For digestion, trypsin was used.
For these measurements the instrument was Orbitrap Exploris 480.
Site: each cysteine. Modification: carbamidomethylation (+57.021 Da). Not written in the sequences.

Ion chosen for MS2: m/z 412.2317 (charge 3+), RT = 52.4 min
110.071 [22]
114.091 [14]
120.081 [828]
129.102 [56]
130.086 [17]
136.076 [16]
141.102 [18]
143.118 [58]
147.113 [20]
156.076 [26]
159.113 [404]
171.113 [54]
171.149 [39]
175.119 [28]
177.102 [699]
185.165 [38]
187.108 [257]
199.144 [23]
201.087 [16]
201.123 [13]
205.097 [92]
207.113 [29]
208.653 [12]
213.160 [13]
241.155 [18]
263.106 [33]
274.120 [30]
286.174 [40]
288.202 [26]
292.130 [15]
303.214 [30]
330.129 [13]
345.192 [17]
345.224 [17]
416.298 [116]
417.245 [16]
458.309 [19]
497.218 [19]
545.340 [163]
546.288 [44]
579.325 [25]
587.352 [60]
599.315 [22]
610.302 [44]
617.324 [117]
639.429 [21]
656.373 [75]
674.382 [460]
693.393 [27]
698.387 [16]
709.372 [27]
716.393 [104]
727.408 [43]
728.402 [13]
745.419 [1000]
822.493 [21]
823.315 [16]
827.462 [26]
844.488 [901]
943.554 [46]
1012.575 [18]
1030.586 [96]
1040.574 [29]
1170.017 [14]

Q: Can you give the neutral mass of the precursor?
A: In daltons, 1233.673, from (m/z − 1.00728) × 3.

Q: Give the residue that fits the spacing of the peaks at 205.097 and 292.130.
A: Subtraction gives 87.033, which matches the residue mass of serine (S) (87.032).

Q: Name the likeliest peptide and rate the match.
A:
1. GFSVVAEEIRK | 99%

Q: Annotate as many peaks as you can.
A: y1 = 147.113, y2 = 303.214, y3 = 416.298, y3^2 = 208.653, y4 = 545.340, y5 = 674.382, y6 = 745.419, y7 = 844.488, y8 = 943.554, y9 = 1030.586, b2 = 205.097, b3 = 292.130, y1-H2O = 129.102, y1-NH3 = 130.086, y5-H2O = 656.373, y6-H2O = 727.408, y7-NH3 = 827.462, y9-H2O = 1012.575, b3-H2O = 274.120, a2 = 177.102, internal VA-CO = 143.118, internal SV-CO = 159.113, internal VA = 171.113, internal VV-CO = 171.149, internal SV = 187.108, internal VV = 199.144, internal AE = 201.087, internal SVV = 286.174, internal AEE = 330.129, F immonium = 120.081

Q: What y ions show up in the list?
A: y1, y2, y3, y4, y5, y6, y7, y8 and y9.